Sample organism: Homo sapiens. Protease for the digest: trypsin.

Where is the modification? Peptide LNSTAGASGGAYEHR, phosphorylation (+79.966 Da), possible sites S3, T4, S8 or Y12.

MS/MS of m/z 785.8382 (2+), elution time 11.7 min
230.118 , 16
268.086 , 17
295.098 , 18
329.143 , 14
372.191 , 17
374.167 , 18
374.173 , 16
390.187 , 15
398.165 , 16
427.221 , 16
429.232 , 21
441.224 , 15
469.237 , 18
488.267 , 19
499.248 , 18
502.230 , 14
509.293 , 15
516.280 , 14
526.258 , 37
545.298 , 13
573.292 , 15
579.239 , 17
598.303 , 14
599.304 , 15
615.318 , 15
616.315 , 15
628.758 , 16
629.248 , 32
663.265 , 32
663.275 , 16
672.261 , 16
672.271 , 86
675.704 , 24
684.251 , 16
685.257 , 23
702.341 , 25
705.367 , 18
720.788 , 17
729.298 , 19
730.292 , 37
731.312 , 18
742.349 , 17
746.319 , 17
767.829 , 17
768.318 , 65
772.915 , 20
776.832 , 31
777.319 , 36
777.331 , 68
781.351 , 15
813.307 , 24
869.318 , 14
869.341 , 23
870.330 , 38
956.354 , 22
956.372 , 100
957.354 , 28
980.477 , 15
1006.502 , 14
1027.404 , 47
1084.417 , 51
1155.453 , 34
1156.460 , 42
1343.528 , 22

Placement on Y12 fits y4+ at 684.251, b8+ at 702.341 and y7+ at 869.341; placement on S8 does not. When tested against y9+ at 1027.404, y10+ at 1084.417 and y11+ at 1155.453, the placement at Y12 holds and the placement at T4 does not. ion(s): y9+ at 1027.404, y10+ at 1084.417 and y11+ at 1155.453 | fits: Y12 | does not fit: S3. Assigned site Y12: LNSTAGASGGAY[Phospho]EHR.

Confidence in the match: 99%
Fragment ions:
| m/z | ion |
|---|---|
| 374.167 | internal NSTA |
| 441.224 | y3+ |
| 469.237 | b5-H2O+ |
| 526.258 | b6-H2O+ |
| 615.318 | b7+ |
| 628.758 | y12++ |
| 663.265 | y13-H2O++ |
| 672.271 | y13++ |
| 684.251 | y4+ |
| 702.341 | b8+ |
| 720.788 | y14-NH3++ |
| 729.298 | y14++ |
| 742.349 | b9-NH3+ |
| 776.832 | prec-H2O++ |
| 777.319 | prec-NH3++ |
| 869.341 | y7+ |
| 956.354 | y8+ |
| 1027.404 | y9+ |
| 1084.417 | y10+ |
| 1155.453 | y11+ |
| 1156.460 | y11+ M+1 |
| 1343.528 | y13+ |